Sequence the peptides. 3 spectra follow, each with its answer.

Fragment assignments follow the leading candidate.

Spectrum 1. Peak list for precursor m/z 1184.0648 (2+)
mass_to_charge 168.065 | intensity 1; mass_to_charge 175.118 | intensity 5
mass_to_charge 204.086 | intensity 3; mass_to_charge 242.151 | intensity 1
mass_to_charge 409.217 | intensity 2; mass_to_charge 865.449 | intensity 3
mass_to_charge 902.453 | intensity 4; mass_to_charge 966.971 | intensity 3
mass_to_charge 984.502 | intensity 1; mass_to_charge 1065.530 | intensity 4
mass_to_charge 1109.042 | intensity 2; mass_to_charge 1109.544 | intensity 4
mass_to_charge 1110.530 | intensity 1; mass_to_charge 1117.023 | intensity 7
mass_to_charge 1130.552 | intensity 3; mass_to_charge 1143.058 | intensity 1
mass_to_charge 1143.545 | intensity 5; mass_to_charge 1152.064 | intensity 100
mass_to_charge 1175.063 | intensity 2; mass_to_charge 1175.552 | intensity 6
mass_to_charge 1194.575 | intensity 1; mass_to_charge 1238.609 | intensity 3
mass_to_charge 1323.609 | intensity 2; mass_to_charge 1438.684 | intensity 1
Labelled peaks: {"175.118": "y1 +R", "409.217": "y3 +SF", "865.449": "y7", "1065.530": "y9 +AE", "1194.575": "y10 +E", "1323.609": "y11 +E", "242.151": "b2 +LQ", "1438.684": "b12-CH4SO", "1152.064": "parent-CH4SO^2", "1175.063": "parent-H2O^2", "1175.552": "parent-NH3^2"}
First choice: LQEEM[Oxidation]LQREEAENTLQSFR
Match confidence: high
Also possible: none

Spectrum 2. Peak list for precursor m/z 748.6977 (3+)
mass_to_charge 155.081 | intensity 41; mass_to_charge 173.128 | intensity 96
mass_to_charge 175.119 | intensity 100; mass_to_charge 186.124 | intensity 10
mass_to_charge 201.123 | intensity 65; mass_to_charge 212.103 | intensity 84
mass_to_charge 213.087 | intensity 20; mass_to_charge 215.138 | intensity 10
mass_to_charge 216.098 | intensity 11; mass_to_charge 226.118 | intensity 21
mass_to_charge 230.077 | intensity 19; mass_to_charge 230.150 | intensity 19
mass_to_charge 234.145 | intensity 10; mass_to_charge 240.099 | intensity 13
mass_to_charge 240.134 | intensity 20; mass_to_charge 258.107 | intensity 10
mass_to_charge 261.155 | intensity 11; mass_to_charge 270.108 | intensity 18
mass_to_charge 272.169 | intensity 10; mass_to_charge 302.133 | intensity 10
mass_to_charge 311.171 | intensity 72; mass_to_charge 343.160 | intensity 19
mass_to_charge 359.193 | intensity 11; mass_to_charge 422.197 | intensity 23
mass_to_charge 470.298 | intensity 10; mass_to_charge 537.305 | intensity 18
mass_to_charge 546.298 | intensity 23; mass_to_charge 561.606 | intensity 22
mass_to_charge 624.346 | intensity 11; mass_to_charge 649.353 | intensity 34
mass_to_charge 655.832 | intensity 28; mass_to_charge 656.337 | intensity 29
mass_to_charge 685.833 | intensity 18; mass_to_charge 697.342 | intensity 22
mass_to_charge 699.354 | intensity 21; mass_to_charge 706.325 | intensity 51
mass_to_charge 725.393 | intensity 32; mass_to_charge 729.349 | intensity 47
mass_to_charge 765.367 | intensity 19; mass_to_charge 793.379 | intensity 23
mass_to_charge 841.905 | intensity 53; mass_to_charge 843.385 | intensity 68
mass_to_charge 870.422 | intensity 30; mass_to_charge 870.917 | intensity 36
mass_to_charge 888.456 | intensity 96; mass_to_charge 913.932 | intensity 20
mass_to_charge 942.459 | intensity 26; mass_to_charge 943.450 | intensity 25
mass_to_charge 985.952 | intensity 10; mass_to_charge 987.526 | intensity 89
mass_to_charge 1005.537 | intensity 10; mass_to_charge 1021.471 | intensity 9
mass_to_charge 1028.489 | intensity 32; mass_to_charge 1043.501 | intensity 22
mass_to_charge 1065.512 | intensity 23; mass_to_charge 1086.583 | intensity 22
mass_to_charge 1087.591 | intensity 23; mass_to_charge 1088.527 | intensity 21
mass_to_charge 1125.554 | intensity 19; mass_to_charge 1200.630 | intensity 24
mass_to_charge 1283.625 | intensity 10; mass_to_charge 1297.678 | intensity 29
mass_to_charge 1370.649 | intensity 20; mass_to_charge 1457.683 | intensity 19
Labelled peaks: {"175.119": "y1 +R", "546.298": "y6", "706.325": "y7 +C[Carbamidomethyl]", "843.385": "y8 +H", "422.197": "y8^2", "942.459": "y9 +V", "1043.501": "y10 +T", "655.832": "y13^2 +GPI", "943.450": "y18^2", "230.150": "b2 +TK", "359.193": "b3 +E", "870.422": "y17-H2O^2", "870.917": "y17-NH3^2", "216.098": "internal-SAG", "270.108": "internal-DGP", "656.337": "y13^2 isotope"}
First choice: TKEQFGQDGPITVHC[Carbamidomethyl]SAGVGR
Match confidence: high
Also possible: none

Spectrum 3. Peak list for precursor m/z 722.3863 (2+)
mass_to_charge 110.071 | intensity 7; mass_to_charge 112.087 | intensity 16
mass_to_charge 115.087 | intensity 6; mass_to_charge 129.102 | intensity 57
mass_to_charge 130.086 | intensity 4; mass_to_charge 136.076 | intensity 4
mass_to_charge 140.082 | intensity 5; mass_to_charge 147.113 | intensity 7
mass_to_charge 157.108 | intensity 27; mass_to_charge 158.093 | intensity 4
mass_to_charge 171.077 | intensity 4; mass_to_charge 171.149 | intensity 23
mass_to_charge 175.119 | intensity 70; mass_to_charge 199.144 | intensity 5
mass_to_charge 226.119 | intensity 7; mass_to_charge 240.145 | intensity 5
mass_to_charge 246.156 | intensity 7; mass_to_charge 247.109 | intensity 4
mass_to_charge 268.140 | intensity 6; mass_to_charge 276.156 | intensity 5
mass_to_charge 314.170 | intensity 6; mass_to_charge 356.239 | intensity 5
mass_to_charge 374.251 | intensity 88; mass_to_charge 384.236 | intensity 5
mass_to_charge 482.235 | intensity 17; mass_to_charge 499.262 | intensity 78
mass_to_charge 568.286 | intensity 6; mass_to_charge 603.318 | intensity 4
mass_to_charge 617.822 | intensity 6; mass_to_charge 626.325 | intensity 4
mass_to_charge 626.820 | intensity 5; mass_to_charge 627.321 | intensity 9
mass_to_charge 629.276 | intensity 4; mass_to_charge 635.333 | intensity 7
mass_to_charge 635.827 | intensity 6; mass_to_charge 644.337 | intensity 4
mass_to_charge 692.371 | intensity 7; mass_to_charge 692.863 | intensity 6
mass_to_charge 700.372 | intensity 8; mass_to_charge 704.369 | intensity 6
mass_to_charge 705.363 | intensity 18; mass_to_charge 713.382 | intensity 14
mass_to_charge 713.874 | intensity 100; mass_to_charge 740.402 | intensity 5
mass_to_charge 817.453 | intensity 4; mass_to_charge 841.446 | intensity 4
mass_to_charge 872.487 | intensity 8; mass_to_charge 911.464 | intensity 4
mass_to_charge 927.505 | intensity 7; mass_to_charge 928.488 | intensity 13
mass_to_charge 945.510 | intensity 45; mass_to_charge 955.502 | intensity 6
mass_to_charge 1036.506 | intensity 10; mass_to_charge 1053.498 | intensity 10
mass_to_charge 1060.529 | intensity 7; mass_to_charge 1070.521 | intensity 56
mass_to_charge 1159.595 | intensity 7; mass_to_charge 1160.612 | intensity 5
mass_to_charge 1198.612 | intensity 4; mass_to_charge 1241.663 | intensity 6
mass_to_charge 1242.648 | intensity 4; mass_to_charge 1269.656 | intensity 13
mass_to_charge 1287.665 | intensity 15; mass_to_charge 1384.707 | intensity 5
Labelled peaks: {"175.119": "y1 +R", "246.156": "y2 +A", "374.251": "y3 +K", "603.318": "y5 +ND", "704.369": "y6 +T", "817.453": "y7 +L", "945.510": "y8 +Q", "1060.529": "y9 +D", "1159.595": "y10 +V", "1287.665": "y11 +Q", "644.337": "y11^2", "384.236": "b3 +RQV", "499.262": "b4 +D", "627.321": "b5 +Q", "740.402": "b6 +L", "841.446": "b7 +T", "955.502": "b8 +N", "1070.521": "b9 +D", "1198.612": "b10 +K", "1269.656": "b11 +A", "635.333": "b11^2", "157.108": "y1-H2O", "158.093": "y1-NH3", "927.505": "y8-H2O", "928.488": "y8-NH3", "635.827": "y11-NH3^2", "268.140": "b2-NH3", "482.235": "b4-NH3", "1053.498": "b9-NH3", "626.325": "b11-H2O^2", "626.820": "b11-NH3^2", "356.239": "a3", "1241.663": "a11", "713.382": "parent-H2O^2", "713.874": "parent-NH3^2", "112.087": "immonium R-NH3"}
First choice: RQVDQLTNDKAR
Match confidence: very high
Also possible: none

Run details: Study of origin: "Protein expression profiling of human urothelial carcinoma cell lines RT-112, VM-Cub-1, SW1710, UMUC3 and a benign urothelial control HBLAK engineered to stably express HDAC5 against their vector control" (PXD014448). The sample was prepared from Homo sapiens. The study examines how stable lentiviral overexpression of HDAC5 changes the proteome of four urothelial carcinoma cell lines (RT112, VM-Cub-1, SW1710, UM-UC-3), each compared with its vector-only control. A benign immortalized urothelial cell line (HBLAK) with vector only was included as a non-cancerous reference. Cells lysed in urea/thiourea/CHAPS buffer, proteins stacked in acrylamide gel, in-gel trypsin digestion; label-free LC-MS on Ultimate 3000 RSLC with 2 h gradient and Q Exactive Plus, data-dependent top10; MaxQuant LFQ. Recorded for this sample: strain: SW1710; material: cultured cells; genotype: HDAC5 overexpression (lentiviral); health: urothelial carcinoma; medium: DMEM GlutaMAX with 10% fetal calf serum. Digestion enzyme: trypsin. Note that fragmentation was by HCD.